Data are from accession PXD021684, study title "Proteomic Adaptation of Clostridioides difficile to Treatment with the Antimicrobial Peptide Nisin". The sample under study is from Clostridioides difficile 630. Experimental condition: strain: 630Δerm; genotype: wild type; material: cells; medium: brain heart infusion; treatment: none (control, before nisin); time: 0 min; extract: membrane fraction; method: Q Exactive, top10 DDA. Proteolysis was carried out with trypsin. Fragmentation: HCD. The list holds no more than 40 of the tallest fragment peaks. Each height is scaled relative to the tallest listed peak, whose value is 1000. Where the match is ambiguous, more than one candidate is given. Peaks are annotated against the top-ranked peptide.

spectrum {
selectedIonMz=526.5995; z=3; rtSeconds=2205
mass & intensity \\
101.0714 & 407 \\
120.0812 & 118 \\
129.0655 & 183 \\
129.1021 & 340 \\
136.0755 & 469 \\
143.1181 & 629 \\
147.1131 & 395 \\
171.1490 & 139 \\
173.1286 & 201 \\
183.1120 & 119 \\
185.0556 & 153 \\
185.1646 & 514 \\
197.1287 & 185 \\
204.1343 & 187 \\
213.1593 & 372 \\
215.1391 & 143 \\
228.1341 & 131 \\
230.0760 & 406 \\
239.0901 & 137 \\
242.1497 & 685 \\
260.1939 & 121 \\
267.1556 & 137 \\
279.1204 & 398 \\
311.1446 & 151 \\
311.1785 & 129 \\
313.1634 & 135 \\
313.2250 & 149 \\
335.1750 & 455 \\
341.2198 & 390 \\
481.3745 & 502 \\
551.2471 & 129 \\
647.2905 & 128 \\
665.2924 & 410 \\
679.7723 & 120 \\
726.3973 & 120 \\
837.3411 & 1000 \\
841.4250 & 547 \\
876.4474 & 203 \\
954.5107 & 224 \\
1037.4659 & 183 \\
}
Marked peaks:
a2	101.0714
b2	129.0655
y1-H2O	129.1021
y1	147.1131
y2	204.1343
b3	242.1497
a4	313.2250
y3	335.1750
b4	341.2198
y5	551.2471
y6	665.2924
y8	837.3411
y10	1037.4659
Suggested sequence: GALVVTSIGDNSEMGK
Match confidence: 99%
Modifications: none
Protein: P-type Ca(2+) transporter (CD630_16370, Q186J2)
Neutral mass: 1576.777 Da
Residues the ladder does not order: G1-A2, V5-T6, S7-I8, G9-D10, S12-E13